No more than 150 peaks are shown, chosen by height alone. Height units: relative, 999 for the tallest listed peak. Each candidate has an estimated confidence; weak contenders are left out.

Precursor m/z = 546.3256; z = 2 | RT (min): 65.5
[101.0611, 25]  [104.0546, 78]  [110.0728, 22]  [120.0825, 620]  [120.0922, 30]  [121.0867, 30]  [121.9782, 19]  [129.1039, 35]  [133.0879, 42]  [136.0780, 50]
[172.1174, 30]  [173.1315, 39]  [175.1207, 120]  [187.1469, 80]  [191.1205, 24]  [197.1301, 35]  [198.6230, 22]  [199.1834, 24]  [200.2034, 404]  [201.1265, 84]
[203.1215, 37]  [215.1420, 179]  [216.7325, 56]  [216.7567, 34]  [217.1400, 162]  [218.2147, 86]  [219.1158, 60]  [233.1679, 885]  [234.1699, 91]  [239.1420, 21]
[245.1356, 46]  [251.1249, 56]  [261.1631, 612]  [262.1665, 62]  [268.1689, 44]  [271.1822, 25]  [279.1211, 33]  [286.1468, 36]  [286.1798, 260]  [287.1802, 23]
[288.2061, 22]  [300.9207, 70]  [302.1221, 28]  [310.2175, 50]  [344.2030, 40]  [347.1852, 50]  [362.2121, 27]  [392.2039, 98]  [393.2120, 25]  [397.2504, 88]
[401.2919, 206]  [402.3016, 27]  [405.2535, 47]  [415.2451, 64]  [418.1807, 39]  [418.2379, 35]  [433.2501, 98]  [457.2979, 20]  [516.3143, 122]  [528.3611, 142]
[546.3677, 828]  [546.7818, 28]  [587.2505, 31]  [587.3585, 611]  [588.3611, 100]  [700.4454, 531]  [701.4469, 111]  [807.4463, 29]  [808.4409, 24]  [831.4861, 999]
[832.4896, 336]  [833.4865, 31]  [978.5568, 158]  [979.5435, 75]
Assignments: 175.1207 (y1); 288.2061 (y2); 401.2919 (y3); 587.3585 (y5); 700.4454 (y6); 831.4861 (y7); 978.5568 (y8); 261.1631 (b2); 392.2039 (b3); 271.1822 (y2-NH3); 233.1679 (a2); 217.1400 (MI-CO internal); 245.1356 (MI internal); 251.1249 (FM-CO internal); 279.1211 (FM internal); 104.0546 (Imm-M); 120.0825 (Imm-F); 121.0867 (Imm-F M+1); 234.1699 (a2 M+1); 262.1665 (b2 M+1); 588.3611 (y5 M+1); 701.4469 (y6 M+1); 832.4896 (y7 M+1); 833.4865 (y7 M+2)
Interpretation: LFMIADLLR
Assignment confidence: near certain
Modified residues: none
Molecular formula: C51H86N12O12S
Calculated monoisotopic mass: 1090.6209 Da
Precursor error: +14.4 ppm
Share of listed intensity explained: 61%
Cleavages seen: 7 of 8
Measured neutral mass: 1090.637 Da
Stretches of unproven order: A5-D6

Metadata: The sample: material: bacterial cells; medium: meat simulation medium; time: exponential growth phase. Digested with trypsin. These are HCD spectra acquired on Q Exactive HF-X.